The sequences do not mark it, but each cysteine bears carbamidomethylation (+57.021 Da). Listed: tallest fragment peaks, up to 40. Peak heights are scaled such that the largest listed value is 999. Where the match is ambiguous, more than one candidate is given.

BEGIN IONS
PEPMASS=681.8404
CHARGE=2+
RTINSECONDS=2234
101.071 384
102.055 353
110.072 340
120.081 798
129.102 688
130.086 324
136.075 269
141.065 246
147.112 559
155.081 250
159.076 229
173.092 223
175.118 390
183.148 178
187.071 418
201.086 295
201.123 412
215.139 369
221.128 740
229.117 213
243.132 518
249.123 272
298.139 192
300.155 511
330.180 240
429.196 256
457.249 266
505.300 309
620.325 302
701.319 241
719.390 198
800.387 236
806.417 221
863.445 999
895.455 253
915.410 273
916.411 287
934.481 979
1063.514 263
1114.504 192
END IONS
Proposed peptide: ADLEAGSVDSSALK, 99%
Modifications: none
Error: -0.9 ppm
Matched intensity: 45%
Cleavages seen: 9 of 13
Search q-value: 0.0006
Protein: ATP synthase subunit d, mitochondrial (PANT1444_LOCUS17895, A0A7S0HXQ8)
Matched peaks:
| m/z | ion |
|---|---|
| 863.445 | y9 |
| 934.481 | y10 |
| 129.102 | y1-H2O |
| 147.112 | y1 |
| 300.155 | b3 |
| 187.071 | b2 |
| 102.055 | imm. E |
| 130.086 | y1-NH3 |
| 505.300 | y5 |
| 620.325 | y6 |
| 1063.514 | y11 |
| 429.196 | b4 |
| 159.076 | a2 |
| 806.417 | y8 |
| 719.390 | y7 |

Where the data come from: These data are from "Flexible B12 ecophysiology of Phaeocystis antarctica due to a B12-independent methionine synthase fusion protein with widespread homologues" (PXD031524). The sample under study is from Phaeocystis antarctica. The digesting enzyme was trypsin. MS/MS acquired on Q Exactive.